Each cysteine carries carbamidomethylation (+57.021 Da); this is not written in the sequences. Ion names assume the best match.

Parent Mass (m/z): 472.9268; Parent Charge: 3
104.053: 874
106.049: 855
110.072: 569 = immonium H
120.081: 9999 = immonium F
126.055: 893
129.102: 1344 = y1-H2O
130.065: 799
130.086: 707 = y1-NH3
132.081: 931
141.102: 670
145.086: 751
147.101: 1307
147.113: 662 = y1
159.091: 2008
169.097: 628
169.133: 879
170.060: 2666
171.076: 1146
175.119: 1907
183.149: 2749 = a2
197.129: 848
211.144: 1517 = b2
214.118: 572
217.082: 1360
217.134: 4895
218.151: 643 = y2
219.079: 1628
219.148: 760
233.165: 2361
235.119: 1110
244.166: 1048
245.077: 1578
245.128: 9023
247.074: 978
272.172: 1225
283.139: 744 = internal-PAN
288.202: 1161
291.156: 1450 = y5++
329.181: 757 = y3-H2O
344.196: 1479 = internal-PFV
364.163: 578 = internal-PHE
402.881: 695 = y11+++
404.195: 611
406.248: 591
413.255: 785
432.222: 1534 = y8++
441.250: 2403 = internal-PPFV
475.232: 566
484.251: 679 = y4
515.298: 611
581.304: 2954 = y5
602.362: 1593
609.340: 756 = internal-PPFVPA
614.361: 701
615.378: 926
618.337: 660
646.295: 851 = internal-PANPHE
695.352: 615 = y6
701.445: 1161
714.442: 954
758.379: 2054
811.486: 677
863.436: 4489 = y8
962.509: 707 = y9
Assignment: IPPFVPANPHEAK
Confidence in the match: secure
Competing matches: none
Precursor mass error: +1.7 ppm; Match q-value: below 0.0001; Source protein: Uncharacterized protein (CHLRE_02g092800v5, A8I9F3); Location: 82-94; Precursor neutral mass: 1415.759 Da; Order not shown by the fragments: I1-P2, P3-F4, P6-A7, H10-E11

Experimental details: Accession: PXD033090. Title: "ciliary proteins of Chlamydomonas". Sample origin: Chlamydomonas reinhardtii. Protease used: trypsin. Mass spectrometer: Q Exactive HF. Fragmentation method: HCD.